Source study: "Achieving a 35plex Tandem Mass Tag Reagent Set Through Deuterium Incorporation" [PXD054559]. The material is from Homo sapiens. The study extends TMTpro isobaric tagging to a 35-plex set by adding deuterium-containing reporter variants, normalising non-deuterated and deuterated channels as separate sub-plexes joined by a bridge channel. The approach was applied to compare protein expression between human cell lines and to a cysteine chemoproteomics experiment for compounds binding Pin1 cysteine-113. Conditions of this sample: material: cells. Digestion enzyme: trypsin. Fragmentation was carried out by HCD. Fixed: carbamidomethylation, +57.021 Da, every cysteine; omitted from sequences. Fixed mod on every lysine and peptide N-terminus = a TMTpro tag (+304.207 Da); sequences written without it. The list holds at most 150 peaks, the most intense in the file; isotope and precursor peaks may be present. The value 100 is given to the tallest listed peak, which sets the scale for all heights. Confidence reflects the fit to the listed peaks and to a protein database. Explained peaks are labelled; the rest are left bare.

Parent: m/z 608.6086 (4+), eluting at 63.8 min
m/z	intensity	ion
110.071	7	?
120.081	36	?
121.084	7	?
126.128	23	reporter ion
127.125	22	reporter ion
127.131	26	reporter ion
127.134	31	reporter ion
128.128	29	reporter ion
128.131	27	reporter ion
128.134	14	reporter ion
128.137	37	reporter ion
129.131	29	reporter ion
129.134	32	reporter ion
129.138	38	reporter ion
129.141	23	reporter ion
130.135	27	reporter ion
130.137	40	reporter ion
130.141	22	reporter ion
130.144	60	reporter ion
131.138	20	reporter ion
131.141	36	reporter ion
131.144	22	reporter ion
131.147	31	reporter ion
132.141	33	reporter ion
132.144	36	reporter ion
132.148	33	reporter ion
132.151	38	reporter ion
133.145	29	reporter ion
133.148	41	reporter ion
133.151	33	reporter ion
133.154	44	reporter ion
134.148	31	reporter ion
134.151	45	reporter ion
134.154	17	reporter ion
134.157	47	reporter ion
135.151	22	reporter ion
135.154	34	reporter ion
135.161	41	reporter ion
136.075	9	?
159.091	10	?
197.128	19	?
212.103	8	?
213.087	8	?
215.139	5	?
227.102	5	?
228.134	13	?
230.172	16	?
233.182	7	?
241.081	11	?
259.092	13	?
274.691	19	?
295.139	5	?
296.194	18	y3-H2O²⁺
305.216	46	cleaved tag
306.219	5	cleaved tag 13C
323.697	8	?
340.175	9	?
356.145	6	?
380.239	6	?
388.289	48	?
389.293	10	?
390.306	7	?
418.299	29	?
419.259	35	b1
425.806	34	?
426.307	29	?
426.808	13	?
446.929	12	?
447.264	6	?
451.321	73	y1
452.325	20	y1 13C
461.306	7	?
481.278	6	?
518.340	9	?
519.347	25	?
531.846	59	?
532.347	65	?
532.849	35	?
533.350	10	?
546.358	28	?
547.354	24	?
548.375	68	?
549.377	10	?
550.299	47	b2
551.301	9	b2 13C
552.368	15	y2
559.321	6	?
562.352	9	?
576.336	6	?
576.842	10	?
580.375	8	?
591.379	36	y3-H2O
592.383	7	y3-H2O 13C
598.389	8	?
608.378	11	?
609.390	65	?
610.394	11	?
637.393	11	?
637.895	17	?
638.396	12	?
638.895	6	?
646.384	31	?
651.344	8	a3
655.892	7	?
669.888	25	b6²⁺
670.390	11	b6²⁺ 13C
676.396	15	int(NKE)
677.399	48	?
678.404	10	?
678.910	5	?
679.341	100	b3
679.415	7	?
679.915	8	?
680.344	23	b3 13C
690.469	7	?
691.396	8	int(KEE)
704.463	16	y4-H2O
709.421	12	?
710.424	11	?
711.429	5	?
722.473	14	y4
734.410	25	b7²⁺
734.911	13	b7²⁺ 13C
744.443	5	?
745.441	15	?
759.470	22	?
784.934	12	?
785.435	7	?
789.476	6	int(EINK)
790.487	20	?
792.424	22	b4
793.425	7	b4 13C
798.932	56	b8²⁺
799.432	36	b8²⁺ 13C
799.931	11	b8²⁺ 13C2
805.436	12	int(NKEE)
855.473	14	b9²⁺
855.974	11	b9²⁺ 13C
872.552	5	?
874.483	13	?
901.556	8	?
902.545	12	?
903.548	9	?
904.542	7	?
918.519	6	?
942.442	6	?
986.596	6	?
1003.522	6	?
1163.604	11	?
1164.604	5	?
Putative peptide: NMEINKEELLGTK, secure, 99%
Modifications: only the fixed ones
Calculated mass: 2430.3974 Da
Precursor error: +3.3 ppm
From protein: Small ribosomal subunit protein mS35 (MRPS35, P82673)
Location: 275-287
Taxon: Homo sapiens
Neutral mass: 2430.405 Da
Stretches of unproven order: N5-K6, L10-G11